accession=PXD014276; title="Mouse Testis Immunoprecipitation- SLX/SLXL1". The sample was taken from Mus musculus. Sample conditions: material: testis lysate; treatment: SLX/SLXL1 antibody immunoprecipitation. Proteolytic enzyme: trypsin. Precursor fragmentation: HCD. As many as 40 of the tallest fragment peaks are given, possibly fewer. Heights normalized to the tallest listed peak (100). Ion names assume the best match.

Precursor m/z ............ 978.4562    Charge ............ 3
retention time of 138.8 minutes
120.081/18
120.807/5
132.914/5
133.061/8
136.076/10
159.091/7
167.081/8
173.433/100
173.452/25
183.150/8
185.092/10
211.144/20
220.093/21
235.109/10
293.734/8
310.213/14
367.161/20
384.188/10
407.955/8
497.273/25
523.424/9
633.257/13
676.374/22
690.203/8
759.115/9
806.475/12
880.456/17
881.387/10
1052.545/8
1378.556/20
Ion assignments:
- y1 +N, 133.061
- y2 +S, 220.093
- y3 +F, 367.161
- y6 +PLV, 676.374
- b6, 633.257
- b13, 1378.556
- internal-PLV, 310.213
- internal-PSQA, 384.188
- internal-PSLAQ, 497.273
- imm(F), 120.081
Shortlist:
1) TPSSMENDSSNLDPSQAPSLAQPLVFSN (0.60)
2) another sequence or form (0.40)
Measured neutral mass: 2932.347 Da